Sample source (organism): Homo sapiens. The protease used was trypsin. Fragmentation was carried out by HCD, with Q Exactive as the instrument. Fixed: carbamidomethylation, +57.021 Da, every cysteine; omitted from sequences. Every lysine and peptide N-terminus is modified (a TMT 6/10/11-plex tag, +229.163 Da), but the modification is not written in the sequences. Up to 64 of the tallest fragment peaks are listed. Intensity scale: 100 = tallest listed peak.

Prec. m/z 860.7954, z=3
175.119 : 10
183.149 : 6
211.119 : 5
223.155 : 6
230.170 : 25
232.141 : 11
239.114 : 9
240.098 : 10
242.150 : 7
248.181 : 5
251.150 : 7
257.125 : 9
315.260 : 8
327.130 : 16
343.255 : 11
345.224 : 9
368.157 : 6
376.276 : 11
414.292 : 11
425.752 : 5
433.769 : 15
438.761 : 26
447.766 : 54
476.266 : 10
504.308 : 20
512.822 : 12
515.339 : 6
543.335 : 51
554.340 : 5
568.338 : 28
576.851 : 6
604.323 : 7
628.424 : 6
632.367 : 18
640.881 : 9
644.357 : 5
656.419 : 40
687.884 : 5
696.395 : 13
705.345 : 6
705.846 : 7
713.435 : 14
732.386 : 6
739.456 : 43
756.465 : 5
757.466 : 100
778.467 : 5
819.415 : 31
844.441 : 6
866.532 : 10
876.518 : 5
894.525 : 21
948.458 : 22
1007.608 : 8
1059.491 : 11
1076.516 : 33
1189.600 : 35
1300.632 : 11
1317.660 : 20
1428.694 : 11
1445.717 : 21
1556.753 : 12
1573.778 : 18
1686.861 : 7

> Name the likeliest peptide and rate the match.
IAEITHLQQQLQESQQMLGR, high, 99%

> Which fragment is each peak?
175.119 = y1, 211.119 = internal TH-CO, 223.155 = internal HL-CO, 230.170 = intact tag, 232.141 = y2, 239.114 = internal TH, 242.150 = internal LQ, 251.150 = internal HL, 257.125 = internal QQ, 315.260 = a1, 343.255 = b1, 345.224 = y3, 414.292 = b2, 438.761 = b6-H2O 2+, 447.766 = b6 2+, 476.266 = y4, 504.308 = b7 2+, 515.339 = a3, 543.335 = b3, 568.338 = b8 2+, 604.323 = y5, 628.424 = a4, 632.367 = b9 2+, 656.419 = b4, 687.884 = b10-NH3 2+, 696.395 = b10 2+, 732.386 = y6, 739.456 = b5-H2O, 757.466 = b5, 819.415 = y7, 866.532 = a6, 876.518 = b6-H2O, 894.525 = b6, 948.458 = y8, 1007.608 = b7, 1059.491 = y9-NH3, 1076.516 = y9, 1189.600 = y10, 1300.632 = y11-NH3, 1317.660 = y11, 1428.694 = y12-NH3, 1445.717 = y12, 1556.753 = y13-NH3, 1573.778 = y13, 1686.861 = y14

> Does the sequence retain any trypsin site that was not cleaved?
No.